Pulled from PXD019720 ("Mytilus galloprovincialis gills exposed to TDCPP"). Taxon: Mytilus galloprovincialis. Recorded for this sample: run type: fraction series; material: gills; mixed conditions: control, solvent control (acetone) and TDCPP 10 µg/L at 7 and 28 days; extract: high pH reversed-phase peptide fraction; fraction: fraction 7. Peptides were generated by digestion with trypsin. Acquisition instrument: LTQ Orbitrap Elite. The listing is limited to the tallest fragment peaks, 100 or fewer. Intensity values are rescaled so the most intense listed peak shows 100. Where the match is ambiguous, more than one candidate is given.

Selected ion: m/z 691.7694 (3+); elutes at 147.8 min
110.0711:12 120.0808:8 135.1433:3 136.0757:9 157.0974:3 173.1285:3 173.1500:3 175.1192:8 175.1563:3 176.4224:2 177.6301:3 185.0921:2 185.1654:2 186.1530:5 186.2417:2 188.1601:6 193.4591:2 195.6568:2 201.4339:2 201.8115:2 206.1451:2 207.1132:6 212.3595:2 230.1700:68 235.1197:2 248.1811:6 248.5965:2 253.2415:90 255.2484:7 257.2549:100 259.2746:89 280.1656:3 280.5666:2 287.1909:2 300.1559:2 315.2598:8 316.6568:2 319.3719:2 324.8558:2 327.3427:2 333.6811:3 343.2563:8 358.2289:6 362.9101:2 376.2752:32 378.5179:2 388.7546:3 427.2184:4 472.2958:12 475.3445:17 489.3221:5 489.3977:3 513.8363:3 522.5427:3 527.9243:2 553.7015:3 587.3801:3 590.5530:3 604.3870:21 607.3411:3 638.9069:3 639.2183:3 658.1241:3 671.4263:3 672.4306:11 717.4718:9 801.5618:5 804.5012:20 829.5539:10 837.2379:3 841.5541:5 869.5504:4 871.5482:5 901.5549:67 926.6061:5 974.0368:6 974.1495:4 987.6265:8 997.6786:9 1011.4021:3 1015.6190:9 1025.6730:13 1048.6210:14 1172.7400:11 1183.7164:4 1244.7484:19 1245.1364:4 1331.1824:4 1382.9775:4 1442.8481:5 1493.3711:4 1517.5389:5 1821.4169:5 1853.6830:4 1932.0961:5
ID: (+229.16)-LEK(+229.16)PVFPSIEVK(+229.16)
Confidence: 99%
PTMs: a TMT 6/10/11-plex tag on the N-terminus, a TMT 6/10/11-plex tag on K3 and a TMT 6/10/11-plex tag on K12; Calculated monoisotopic mass: 2072.2854 Da; Mass error: +0.5 ppm; Matched intensity: 39%; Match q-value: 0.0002; Organism: Mytilus galloprovincialis
Matched peaks: F immonium = 120.08 | tag ion = 230.17 | a1 = 315.26 | b1 = 343.26 | y1 = 376.28 | int PSIE = 427.22 | b2 = 472.30 | y2 = 475.34 | y3 = 604.39 | y4 = 717.47 | a3 = 801.56 | y5 = 804.50 | b3 = 829.55 | y6 = 901.55 | b4 = 926.61 | a5 = 997.68 | b5 = 1025.67 | y7 = 1048.62 | b6 = 1172.74 | y9 = 1244.75